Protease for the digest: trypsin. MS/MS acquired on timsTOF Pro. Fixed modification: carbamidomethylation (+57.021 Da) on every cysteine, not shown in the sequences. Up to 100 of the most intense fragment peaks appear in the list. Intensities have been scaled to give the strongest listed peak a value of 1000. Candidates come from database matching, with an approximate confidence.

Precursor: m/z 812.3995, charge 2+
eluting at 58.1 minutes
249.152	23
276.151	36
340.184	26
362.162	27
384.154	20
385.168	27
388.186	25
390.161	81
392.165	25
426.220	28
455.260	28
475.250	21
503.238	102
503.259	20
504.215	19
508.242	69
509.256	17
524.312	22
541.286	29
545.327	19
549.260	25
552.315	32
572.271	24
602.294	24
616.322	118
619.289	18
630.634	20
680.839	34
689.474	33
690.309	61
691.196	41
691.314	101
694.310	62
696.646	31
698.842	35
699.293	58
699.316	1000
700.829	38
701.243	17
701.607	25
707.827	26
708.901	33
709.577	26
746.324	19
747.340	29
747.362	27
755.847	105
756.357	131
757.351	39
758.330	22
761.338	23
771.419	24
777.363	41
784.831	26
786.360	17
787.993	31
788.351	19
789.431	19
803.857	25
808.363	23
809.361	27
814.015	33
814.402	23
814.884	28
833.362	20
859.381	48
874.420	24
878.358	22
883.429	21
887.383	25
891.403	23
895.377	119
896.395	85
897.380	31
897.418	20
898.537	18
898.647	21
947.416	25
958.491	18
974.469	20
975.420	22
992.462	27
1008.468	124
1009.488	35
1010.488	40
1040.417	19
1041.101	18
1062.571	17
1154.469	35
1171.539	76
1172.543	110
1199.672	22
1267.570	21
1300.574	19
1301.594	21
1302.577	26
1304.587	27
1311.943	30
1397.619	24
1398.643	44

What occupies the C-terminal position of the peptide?
Lysine, symbol K.

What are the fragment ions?
276.15 y2 +EK; 508.24 y4 +TM; 694.31 y5 +W; 808.36 y6 +N; 895.38 y7 +S; 1008.47 y8 +L; 1171.54 y9 +Y; 1300.57 y10 +E; 1397.62 y11 +P; 699.32 y11++; 755.85 y12++ +L; 616.32 b5; 390.16 y3-NH3; 878.36 y7-NH3; 690.31 y11-H2O++; 747.36 y12-NH3++; 340.18 internal LPE

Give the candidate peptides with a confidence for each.
1. ILPEYLSNWTMEK 0.99